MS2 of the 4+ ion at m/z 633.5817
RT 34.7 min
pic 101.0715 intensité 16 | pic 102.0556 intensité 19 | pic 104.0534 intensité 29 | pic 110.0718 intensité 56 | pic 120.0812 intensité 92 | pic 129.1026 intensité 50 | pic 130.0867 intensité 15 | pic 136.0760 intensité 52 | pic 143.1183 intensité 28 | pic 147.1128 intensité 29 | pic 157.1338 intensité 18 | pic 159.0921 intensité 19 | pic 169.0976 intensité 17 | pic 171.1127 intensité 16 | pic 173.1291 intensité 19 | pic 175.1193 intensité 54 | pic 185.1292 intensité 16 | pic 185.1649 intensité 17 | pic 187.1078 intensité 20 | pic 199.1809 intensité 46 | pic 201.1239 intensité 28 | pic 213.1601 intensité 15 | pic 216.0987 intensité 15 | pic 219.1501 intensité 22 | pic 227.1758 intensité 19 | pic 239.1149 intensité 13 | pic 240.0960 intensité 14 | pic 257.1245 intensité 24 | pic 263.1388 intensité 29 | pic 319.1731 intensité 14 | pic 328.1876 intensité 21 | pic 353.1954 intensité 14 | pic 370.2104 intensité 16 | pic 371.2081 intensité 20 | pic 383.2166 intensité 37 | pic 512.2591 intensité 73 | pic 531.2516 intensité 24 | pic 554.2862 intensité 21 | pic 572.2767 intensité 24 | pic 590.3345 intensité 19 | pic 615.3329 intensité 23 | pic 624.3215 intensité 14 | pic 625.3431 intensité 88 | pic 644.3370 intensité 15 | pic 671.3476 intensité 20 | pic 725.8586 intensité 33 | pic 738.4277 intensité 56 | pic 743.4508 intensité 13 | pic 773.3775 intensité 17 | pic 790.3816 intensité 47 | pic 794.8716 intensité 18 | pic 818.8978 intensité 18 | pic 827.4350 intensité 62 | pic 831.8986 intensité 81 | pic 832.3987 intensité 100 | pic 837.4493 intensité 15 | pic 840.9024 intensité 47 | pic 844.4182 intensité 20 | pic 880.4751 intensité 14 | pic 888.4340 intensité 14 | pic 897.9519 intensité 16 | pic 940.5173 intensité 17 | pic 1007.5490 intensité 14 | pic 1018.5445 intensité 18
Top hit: RPVWIATSTHDGEETILLEAHR - probable, 90%
Molecular formula: C111H175N33O35
Monoisotopic mass: 2530.2928 Da
Error: +1.9 ppm
Matched intensity: 40%
Cleavages seen: 8 of 21
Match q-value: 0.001
Neutral mass: 2530.298 Da
Order not shown by the fragments: R1-E13, A20-H21
Peak annotations:
pic 101.0715 intensité 16 unassigned | pic 102.0556 intensité 19 immonium E | pic 104.0534 intensité 29 unassigned | pic 110.0718 intensité 56 immonium H | pic 120.0812 intensité 92 unassigned | pic 129.1026 intensité 50 unassigned | pic 130.0867 intensité 15 unassigned | pic 136.0760 intensité 52 unassigned | pic 143.1183 intensité 28 unassigned | pic 147.1128 intensité 29 unassigned | pic 157.1338 intensité 18 unassigned | pic 159.0921 intensité 19 immonium W | pic 169.0976 intensité 17 unassigned | pic 171.1127 intensité 16 unassigned | pic 173.1291 intensité 19 unassigned | pic 175.1193 intensité 54 y1 | pic 185.1292 intensité 16 unassigned | pic 185.1649 intensité 17 unassigned | pic 187.1078 intensité 20 unassigned | pic 199.1809 intensité 46 unassigned | pic 201.1239 intensité 28 unassigned | pic 213.1601 intensité 15 unassigned | pic 216.0987 intensité 15 unassigned | pic 219.1501 intensité 22 unassigned | pic 227.1758 intensité 19 unassigned | pic 239.1149 intensité 13 unassigned | pic 240.0960 intensité 14 unassigned | pic 257.1245 intensité 24 unassigned | pic 263.1388 intensité 29 unassigned | pic 319.1731 intensité 14 unassigned | pic 328.1876 intensité 21 unassigned | pic 353.1954 intensité 14 unassigned | pic 370.2104 intensité 16 unassigned | pic 371.2081 intensité 20 internal WIA | pic 383.2166 intensité 37 y3 | pic 512.2591 intensité 73 y4 | pic 531.2516 intensité 24 unassigned | pic 554.2862 intensité 21 unassigned | pic 572.2767 intensité 24 unassigned | pic 590.3345 intensité 19 unassigned | pic 615.3329 intensité 23 unassigned | pic 624.3215 intensité 14 unassigned | pic 625.3431 intensité 88 y5 | pic 644.3370 intensité 15 unassigned | pic 671.3476 intensité 20 unassigned | pic 725.8586 intensité 33 b13++ | pic 738.4277 intensité 56 y6 | pic 743.4508 intensité 13 unassigned | pic 773.3775 intensité 17 unassigned | pic 790.3816 intensité 47 b14++ | pic 794.8716 intensité 18 unassigned | pic 818.8978 intensité 18 unassigned | pic 827.4350 intensité 62 unassigned | pic 831.8986 intensité 81 b15-H2O++ | pic 832.3987 intensité 100 b15-NH3++ | pic 837.4493 intensité 15 unassigned | pic 840.9024 intensité 47 b15++ | pic 844.4182 intensité 20 unassigned | pic 880.4751 intensité 14 unassigned | pic 888.4340 intensité 14 b16-H2O++ | pic 897.9519 intensité 16 unassigned | pic 940.5173 intensité 17 unassigned | pic 1007.5490 intensité 14 unassigned | pic 1018.5445 intensité 18 unassigned

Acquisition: Digest: trypsin. Tandem mass spectra were obtained on Q Exactive.